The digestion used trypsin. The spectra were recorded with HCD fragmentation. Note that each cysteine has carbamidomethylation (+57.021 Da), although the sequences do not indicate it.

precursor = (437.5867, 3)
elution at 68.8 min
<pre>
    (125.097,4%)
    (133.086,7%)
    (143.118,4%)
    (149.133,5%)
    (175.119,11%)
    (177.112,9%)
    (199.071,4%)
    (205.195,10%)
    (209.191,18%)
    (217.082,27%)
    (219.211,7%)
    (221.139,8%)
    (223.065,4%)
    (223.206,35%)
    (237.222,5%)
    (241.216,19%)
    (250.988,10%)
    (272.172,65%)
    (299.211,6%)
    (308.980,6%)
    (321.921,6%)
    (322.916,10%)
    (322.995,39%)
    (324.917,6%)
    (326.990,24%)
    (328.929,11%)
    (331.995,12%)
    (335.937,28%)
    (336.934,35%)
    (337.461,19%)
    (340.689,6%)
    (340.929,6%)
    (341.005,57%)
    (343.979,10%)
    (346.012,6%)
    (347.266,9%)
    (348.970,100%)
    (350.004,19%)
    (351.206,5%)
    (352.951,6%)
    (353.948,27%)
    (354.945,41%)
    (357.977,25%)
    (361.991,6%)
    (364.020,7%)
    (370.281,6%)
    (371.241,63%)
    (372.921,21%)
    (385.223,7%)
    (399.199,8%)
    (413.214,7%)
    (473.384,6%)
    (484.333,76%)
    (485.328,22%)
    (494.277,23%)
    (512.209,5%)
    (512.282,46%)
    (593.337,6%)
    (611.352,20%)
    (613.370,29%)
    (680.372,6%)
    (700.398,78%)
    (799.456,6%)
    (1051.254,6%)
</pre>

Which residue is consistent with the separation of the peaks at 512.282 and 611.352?
The observed gap, 99.070, agrees with the residue mass of valine (V), 99.068.

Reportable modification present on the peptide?
No.

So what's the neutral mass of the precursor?
The calculation (m/z − 1.00728) × 3 returns 1309.738 Da.

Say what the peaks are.
175.119 [y1], 272.172 [y2], 371.241 [y3], 494.277 [b7-18], 512.282 [b7], 593.337 [b8-18], 611.352 [b8], 613.370 [y5], 680.372 [b9-18], 700.398 [y6]

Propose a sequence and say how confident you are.
VGGIGGAVSELVPR (99%)

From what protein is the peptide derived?
Protocadherin alpha-3 (PCDHA3, Q9Y5H8), residues 570 to 583.